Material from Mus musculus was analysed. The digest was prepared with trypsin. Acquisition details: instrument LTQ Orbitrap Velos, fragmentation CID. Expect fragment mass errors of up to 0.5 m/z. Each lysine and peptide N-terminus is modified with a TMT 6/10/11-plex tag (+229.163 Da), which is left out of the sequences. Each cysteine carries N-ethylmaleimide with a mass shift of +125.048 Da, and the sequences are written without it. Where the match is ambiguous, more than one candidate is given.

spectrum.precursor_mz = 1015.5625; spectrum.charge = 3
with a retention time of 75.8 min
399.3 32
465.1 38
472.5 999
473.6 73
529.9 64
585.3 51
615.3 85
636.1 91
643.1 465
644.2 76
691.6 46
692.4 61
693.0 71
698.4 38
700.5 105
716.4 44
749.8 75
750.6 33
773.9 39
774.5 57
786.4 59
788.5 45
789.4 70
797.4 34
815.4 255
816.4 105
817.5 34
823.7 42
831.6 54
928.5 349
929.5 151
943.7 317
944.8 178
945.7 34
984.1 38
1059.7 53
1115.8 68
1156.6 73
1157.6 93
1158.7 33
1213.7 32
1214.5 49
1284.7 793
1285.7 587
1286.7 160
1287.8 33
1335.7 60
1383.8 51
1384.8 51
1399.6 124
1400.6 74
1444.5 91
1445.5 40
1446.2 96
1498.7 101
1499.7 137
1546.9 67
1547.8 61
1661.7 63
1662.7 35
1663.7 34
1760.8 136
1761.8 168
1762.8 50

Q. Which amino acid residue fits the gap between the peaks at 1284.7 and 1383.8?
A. That is a gap of 99.1, so it matches valine (V) (residue mass 99.1).

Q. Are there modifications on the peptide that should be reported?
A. Nope.

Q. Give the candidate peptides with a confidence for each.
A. EQGATVLCGGEVYVPEDPKLK
Reliability: 0.99

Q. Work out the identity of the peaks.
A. 472.5 -> y(4)++, 529.9 -> y(5)++, 615.3 -> b(4), 636.1 -> b(10)++, 643.1 -> y(7)++, 692.4 -> y(8)++, 700.5 -> b(11)++, 716.4 -> b(5), 749.8 -> b(12)++, 773.9 -> y(9)++, 797.4 -> b(6)-H2O, 815.4 -> b(6), 816.4 -> b(6) 13C, 823.7 -> y(10)++, 831.6 -> b(13)++, 928.5 -> b(7), 943.7 -> y(4), 944.8 -> y(4) 13C, 1115.8 -> y(15)++, 1284.7 -> y(7), 1285.7 -> y(7) 13C, 1383.8 -> y(8), 1384.8 -> y(8) 13C, 1399.6 -> b(11), 1400.6 -> b(11) 13C, 1498.7 -> b(12), 1546.9 -> y(9), 1547.8 -> y(9) 13C, 1661.7 -> b(13), 1662.7 -> b(13) 13C, 1760.8 -> b(14), 1761.8 -> b(14) 13C

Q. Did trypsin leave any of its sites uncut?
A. The number of missed sites is 1: after K19.